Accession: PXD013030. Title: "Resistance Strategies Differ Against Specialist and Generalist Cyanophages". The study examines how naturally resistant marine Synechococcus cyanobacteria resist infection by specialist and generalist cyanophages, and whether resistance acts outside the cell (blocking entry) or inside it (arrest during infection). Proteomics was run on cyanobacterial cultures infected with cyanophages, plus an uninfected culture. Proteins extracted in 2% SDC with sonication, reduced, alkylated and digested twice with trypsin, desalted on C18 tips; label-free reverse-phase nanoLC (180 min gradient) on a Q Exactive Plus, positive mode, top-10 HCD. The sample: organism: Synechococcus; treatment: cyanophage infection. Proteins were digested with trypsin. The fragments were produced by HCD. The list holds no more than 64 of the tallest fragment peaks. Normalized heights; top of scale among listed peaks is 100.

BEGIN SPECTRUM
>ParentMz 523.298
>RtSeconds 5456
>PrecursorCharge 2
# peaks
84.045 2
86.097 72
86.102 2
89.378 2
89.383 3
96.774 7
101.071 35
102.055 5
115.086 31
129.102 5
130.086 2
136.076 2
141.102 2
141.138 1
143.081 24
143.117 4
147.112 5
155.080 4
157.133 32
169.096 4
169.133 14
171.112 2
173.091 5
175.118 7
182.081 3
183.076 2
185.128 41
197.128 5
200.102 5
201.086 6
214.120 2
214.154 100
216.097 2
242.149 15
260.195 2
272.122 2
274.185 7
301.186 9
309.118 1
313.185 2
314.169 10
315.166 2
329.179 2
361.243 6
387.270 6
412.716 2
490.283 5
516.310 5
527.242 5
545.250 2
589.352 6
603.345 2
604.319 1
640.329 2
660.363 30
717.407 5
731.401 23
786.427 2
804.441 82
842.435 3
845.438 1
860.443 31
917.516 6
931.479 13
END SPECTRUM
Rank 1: [+57.0215]-AISQVETIK
Estimated confidence: 80%
Neutral mass: 1044.581 Da
Ions assigned: imm(E-18) = 84.045; imm(L/I) = 86.097; a1 = 101.071; imm(E) = 102.055; y1-18 = 129.102; y1-17 = 130.086; y1 = 147.112; a2 = 214.154; internal SQ = 216.097; b2 = 242.149; y2 = 260.195; a3 = 301.186; internal SQV = 315.166; b3 = 329.179; y3 = 361.243; y4 = 490.283; y5 = 589.352; y6 = 717.407; y7-18 = 786.427; y7 = 804.441; y8 = 917.516